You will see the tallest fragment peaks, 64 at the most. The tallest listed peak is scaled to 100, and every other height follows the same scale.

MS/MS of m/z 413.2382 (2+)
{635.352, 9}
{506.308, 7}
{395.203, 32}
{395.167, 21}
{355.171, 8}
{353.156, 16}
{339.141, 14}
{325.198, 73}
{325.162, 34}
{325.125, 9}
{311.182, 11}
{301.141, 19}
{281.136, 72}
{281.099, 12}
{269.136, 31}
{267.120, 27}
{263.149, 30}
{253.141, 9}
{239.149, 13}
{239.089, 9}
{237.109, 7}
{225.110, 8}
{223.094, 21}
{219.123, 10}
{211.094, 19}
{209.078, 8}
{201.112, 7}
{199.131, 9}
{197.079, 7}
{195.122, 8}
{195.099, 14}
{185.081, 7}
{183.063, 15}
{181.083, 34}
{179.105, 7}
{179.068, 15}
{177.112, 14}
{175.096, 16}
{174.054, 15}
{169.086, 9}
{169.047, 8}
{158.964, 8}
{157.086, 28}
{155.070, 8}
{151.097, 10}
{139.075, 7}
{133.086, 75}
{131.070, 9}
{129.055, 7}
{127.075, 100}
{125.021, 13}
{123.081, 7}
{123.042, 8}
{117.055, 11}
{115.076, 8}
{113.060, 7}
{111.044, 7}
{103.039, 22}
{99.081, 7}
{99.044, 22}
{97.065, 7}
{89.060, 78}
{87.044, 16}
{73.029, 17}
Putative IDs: no peptide assigned
Precursor neutral mass: 824.462 Da

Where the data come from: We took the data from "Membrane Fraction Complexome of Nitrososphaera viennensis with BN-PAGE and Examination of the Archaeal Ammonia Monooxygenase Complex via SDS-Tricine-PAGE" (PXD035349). Material from Nitrososphaera viennensis EN76 was analysed. Sample conditions: strain: EN76; material: membrane fraction; medium: freshwater medium with ammonium chloride and pyruvate; setting: continuous bioreactor culture; extract: n-dodecyl-beta-D-maltoside solubilised membrane proteins, gel bands. Protein cleavage by trypsin. The instrument was Q Exactive HF. The software merged each recognised isotope cluster into one peak at charge 1.